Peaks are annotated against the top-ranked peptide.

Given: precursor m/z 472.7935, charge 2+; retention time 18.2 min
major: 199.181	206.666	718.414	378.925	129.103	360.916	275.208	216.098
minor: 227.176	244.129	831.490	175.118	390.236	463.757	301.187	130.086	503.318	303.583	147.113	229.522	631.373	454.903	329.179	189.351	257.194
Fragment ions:
  147.113 y1
  275.208 y2
  390.236 y3
  503.318 y4
  631.373 y6
  718.414 y7
  831.490 y8
  227.176 b2
  129.103 y1-H2O
  130.086 y1-NH3
  199.181 a2
  216.098 internal SGA
  244.129 internal DK
  329.179 internal LSGA
Potential peptides:
#1 LLSGAIDKK - 99%
Mods: none | Molecular formula: C42H77N11O13 | Theoretical neutral mass: 943.5702 Da | Error: +2.3 ppm | Share of listed intensity explained: 61% | Cleavages seen: 7 of 8 | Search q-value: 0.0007

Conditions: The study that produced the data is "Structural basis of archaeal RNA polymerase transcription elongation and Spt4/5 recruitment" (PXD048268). Sample species: Pyrococcus furiosus. Sample details: material: His-tag affinity eluate from cell lysate; genotype: His-tagged rpoD (RNA polymerase subunit D); treatment: pulldown bait: His-tagged RNA polymerase; time: 12 hours growth; medium: half-strength SME with yeast extract, peptone, pyruvate; setting: 95 °C, anaerobic. Proteins were subjected to digestion with trypsin. The data come from Q Exactive HF.